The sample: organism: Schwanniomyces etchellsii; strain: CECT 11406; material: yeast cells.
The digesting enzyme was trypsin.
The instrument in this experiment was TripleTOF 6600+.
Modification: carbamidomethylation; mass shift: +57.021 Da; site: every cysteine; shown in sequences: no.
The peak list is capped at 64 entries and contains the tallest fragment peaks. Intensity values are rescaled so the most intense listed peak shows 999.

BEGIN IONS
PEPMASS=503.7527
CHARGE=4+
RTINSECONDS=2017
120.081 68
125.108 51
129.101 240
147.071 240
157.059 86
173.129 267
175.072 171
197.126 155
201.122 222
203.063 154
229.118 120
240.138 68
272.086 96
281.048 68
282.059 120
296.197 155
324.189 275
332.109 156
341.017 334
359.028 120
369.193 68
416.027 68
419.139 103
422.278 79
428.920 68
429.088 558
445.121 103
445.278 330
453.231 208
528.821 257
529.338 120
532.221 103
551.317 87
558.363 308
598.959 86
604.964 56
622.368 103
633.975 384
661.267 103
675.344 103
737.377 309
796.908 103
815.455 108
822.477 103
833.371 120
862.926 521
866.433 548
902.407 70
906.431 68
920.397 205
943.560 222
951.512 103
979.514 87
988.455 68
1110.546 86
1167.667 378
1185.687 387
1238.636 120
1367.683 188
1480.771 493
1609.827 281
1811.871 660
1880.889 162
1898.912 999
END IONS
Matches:
1. LSSDEIEKMIEDAEKFK - 99%
PTMs: none; Chemical formula: C87H142N20O32S; Intensity explained: 50%; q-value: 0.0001; Neutral mass: 2010.982 Da; Order taken from the database: K15-K17
Annotation: 120.081 (Imm-F), 129.101 (y1-H2O), 157.059 (SS-H2O internal), 173.129 (a2), 175.072 (SS internal), 201.122 (b2), 332.109 (SDE internal), 369.193 (y6^2), 419.139 (SSDE internal), 422.278 (y3), 532.221 (b5), 551.317 (y4), 622.368 (y5), 675.344 (y11-H2O^2), 737.377 (y6), 796.908 (y13-NH3^2), 862.926 (y14^2), 866.433 (y7), 906.431 (y15^2), 979.514 (y8), 1110.546 (y9), 1238.636 (y10), 1367.683 (y11), 1480.771 (y12), 1609.827 (y13), 1811.871 (y15), 1880.889 (y16-H2O), 1898.912 (y16)